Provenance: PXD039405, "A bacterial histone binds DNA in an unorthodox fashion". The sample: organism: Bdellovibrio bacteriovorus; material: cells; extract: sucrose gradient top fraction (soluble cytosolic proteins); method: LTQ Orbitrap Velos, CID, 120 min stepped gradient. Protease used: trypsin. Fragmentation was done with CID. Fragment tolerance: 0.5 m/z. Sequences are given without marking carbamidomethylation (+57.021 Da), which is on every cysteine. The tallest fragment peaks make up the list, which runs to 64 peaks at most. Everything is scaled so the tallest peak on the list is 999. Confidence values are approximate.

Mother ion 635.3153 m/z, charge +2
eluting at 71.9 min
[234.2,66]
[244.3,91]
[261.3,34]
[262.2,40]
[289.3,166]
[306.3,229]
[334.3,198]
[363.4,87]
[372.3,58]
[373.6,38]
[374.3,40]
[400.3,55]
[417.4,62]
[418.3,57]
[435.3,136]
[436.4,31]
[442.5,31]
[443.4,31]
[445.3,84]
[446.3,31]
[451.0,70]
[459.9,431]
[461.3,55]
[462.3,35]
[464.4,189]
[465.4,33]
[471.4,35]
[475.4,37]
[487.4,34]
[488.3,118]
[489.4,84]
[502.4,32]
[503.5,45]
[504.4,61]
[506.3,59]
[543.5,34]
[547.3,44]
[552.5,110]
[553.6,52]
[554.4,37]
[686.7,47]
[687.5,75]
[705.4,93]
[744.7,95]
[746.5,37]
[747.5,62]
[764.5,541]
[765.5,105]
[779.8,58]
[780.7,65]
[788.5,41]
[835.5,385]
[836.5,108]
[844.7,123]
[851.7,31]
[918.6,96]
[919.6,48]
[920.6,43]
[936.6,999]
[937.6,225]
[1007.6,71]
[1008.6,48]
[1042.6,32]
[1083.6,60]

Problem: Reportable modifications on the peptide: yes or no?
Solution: No.

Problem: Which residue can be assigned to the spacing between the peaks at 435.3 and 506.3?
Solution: Taking the difference yields 71.0, in agreement with alanine (A), residue mass 71.0.

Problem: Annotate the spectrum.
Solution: 244.3 -> y2-18, 262.2 -> y2, 306.3 -> a2, 334.3 -> b2, 363.4 -> y3, 417.4 -> b3-18, 435.3 -> b3, 436.4 -> b3 M+1, 459.9 -> y9-18^2, 464.4 -> y4, 465.4 -> y4 M+1, 488.3 -> b4-18, 506.3 -> b4, 547.3 -> y5-18, 687.5 -> b6-18, 705.4 -> b6, 746.5 -> y7-18, 747.5 -> y7-17, 764.5 -> y7, 765.5 -> y7 M+1, 788.5 -> b7-18, 835.5 -> y8, 836.5 -> y8 M+1, 918.6 -> y9-18, 936.6 -> y9, 937.6 -> y9 M+1, 1008.6 -> b9, 1083.6 -> y10

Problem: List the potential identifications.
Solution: WFTAQATTTSR
Certainty: 0.99
Other candidates: -

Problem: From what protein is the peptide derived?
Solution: Aminopeptidase N (pepN, Q6MK88, Bdellovibrio bacteriovorus), residues 752 to 762.

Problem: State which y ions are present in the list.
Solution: y2, y3, y4, y7, y8, y9 and y10.

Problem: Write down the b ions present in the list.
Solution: b2, b3, b4, b6 and b9.

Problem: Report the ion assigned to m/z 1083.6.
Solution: The signal at m/z 1083.6 corresponds to y10, namely the last 10 residues (FTAQATTTSR), charge 1+.